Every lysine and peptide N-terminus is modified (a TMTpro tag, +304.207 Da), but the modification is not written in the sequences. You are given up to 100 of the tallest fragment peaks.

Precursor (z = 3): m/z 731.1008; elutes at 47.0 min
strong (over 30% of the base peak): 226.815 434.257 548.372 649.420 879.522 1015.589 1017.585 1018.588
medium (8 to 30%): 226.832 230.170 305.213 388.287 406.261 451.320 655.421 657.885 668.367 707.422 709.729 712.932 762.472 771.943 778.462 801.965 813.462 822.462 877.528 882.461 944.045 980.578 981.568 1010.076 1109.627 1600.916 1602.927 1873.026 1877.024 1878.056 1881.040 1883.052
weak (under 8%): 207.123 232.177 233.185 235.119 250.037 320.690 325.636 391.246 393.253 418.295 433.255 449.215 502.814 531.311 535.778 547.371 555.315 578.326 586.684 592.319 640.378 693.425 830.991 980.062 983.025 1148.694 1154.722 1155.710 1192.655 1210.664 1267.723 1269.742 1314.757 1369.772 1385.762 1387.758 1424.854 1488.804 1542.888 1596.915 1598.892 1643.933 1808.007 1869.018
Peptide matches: {"EPHVDKVETPK": "high"}
Calculated mass: 2190.2830 Da | Explained intensity: 52% | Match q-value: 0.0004 | Neutral mass: 2190.281 Da
Fragment annotation: {"y1": 451.32, "y2": 548.37, "y3": 649.42, "y4": 778.46, "y5": 877.53, "y6^2": 655.42, "y7": 1424.85, "y7^2": 712.93, "y8^2": 762.47, "y9^2": 830.99, "y10^2": 879.52, "y10^3": 586.68, "b1": 434.26, "b2": 531.31, "b3": 668.37, "b5": 882.46, "b6": 1314.76, "b6^2": 657.89, "b7^2": 707.42, "b8": 1542.89, "b8^2": 771.94, "b9": 1643.93, "b9^2": 822.46, "b9-H2O^2": 813.46, "a1": 406.26, "a3": 640.38, "int PH-CO": 207.12, "int PH": 235.12, "int PHVD": 449.22, "int PHVDKV": 980.58, "cleaved tag": 305.21}

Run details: Protein digestion was performed with trypsin. The spectra were recorded on Orbitrap Fusion Lumos.